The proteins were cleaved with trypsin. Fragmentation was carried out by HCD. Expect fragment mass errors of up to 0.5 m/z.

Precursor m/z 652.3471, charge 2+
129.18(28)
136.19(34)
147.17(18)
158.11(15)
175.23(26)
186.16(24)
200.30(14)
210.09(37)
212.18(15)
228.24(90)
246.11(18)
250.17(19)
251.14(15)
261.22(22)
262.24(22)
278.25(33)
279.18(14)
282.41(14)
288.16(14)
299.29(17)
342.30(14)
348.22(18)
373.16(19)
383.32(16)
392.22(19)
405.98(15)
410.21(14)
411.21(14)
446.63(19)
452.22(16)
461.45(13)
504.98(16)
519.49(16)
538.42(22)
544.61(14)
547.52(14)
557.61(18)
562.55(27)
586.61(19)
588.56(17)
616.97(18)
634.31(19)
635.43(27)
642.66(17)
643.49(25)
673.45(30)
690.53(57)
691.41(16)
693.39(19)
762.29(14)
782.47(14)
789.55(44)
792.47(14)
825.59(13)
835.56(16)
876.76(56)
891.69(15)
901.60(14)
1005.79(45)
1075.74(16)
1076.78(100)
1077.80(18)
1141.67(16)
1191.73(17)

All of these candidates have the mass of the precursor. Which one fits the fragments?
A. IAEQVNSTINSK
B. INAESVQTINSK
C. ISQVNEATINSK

Answer B: INAESVQTINSK. Count the b and y ions that match: 4 for A, 12 for B and 6 for C.

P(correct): 99%
Annotation:
1076.78 y10+
228.24 b2+
690.53 y6+
876.76 y8+
1005.79 y9+
789.55 y7+
562.55 y5+
643.49 p-H2O++
1077.80 y10+ 13C
348.22 y3+
147.17 y1+
299.29 b3+
691.41 y6+ 13C
200.30 a2+
282.41 b3-NH3+
825.59 b8-H2O+
461.45 y4+